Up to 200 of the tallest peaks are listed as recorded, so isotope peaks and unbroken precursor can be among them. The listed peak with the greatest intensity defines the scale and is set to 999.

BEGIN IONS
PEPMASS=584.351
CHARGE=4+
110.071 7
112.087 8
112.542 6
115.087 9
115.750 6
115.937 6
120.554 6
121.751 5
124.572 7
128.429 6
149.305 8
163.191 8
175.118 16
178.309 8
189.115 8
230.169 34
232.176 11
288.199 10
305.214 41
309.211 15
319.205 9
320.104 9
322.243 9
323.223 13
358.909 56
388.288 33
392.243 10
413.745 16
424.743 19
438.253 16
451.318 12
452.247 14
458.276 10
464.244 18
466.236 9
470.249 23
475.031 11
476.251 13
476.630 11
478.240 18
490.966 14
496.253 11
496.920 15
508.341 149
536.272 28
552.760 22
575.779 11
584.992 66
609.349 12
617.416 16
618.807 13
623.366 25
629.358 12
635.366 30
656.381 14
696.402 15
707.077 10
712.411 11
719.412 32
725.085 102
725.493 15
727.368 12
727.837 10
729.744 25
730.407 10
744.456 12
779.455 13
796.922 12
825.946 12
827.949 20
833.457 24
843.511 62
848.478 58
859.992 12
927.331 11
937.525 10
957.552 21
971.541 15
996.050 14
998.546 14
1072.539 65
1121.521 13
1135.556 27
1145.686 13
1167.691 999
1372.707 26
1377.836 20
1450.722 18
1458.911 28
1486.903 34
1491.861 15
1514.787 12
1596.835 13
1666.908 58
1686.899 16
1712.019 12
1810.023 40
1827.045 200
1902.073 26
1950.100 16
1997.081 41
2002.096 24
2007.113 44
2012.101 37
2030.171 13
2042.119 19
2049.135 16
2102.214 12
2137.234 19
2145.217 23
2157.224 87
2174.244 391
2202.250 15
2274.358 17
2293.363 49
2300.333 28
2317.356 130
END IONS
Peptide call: (tmtpro)-RRPENPK(tmtpro)PQDGK(tmtpro)
Estimated confidence: near certain
Bonds covered: 7 of 11
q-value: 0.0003
Protein match: Y-box-binding protein 1 (Ybx1, P62960)
Marked peaks: y(1) (451.318), y(2) (508.341), y(3) (623.366), y(5) (848.478), y(5)^2+ (424.743), y(7) (1377.836), b(2) (617.416), b(2)^2+ (309.211), b(4) (843.511), b(5) (957.552), b(7) (1486.903), b(9) (1712.019), b(10) (1827.045), b(4)-NH3^2+ (413.745), b(10)-NH3 (1810.023), a(7) (1458.911), precursor^2+ (1167.691), immonium R-NH3 (112.087), whole tag (305.214)

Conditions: Sample from Mus musculus. Conditions of this sample: strain: C57BL/6J; genotype: wild type; mixed in run: ages 6, 15, 24 and 30 months. Digestion enzyme: trypsin. Analysis was carried out on Orbitrap Fusion Lumos.